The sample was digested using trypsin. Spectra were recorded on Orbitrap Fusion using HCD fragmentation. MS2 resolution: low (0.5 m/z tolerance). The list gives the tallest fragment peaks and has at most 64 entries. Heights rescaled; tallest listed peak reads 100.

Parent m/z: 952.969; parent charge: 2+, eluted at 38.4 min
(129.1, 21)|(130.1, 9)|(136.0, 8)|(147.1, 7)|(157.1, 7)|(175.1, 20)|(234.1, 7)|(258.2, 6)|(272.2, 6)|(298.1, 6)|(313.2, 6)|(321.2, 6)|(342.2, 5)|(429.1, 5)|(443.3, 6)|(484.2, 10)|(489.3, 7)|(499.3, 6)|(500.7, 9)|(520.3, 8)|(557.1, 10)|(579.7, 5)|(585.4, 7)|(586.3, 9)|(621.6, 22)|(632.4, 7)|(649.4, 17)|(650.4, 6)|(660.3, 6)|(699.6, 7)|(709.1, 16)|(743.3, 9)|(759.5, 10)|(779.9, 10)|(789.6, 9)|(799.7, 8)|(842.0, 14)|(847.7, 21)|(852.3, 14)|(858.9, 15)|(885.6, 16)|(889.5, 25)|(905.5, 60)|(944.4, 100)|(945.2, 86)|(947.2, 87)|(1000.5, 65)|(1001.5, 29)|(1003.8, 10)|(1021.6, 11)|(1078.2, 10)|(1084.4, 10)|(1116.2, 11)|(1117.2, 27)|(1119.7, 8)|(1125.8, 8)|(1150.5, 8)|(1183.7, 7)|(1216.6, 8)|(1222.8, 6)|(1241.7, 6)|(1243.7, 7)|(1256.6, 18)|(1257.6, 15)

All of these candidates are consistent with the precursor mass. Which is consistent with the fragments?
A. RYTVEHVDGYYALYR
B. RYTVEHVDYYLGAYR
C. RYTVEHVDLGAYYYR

C fits best.

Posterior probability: 0.99
Assignments: 944.4 is parent-H2O++ | 1000.5 is b8+ | 905.5 is y7+ | 1001.5 is b8+ 13C | 621.6 is b11++ | 129.1 is a1+ | 175.1 is y1+ | 1256.6 is y10+ | 649.4 is b5+ | 885.6 is b7+ | 1257.6 is y10+ 13C | 484.2 is y3-NH3+ | 1119.7 is y9+ | 520.3 is b4+ | 136.0 is Y immonium | 157.1 is y1-H2O+ | 632.4 is b5-NH3+ | 1241.7 is b11+ | 650.4 is b5+ 13C | 443.3 is b7++ | 321.2 is y2-NH3+